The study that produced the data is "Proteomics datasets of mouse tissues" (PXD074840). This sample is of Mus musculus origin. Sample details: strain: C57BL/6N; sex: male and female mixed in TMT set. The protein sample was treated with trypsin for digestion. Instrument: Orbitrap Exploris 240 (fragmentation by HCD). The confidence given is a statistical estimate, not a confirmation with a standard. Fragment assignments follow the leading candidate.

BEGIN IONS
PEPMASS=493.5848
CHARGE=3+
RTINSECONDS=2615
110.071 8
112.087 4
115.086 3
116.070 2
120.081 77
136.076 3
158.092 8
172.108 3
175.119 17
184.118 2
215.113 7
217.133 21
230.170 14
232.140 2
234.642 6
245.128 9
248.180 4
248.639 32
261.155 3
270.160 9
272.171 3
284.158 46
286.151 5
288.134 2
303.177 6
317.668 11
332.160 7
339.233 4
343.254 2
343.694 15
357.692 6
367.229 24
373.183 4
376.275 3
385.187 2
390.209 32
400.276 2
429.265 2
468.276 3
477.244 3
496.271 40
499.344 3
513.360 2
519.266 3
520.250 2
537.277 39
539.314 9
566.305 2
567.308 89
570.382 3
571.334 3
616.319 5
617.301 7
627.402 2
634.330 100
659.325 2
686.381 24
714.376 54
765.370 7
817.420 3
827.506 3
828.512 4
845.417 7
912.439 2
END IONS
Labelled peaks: immonium H = 110.071, immonium R-NH3 = 112.087, immonium F = 120.081, y1-NH3 = 158.092, y1 = 175.119, b1++ = 184.118, y2-NH3 = 215.113, int(PF-CO) = 217.133, intact tag = 230.170, y2 = 232.140, int(PF) = 245.128, b2++ = 248.639, b3++ = 284.158, y3-NH3 = 286.151, y3 = 303.177, y6++ = 317.668, int(PFS) = 332.160, a1 = 339.233, b4++ = 357.692, b1 = 367.229, y4-NH3 = 373.183, y4 = 390.209, a2 = 468.276, b2 = 496.271, y5-H2O = 519.266, y5-NH3 = 520.250, y5 = 537.277, a3 = 539.314, b3 = 567.308, y6-H2O = 616.319, y6-NH3 = 617.301, y6 = 634.330, a4 = 686.381, b4 = 714.376, y7 = 765.370, a5 = 817.420, b5 = 845.417, y8 = 912.439
Shortlist:
* [TMT6plex]-HEAFMPFSAGR (0.99)
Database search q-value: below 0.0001; Protein match: Cytochrome P450 2D26 (Cyp2d26, Q8CIM7); Protein's organism: Mus musculus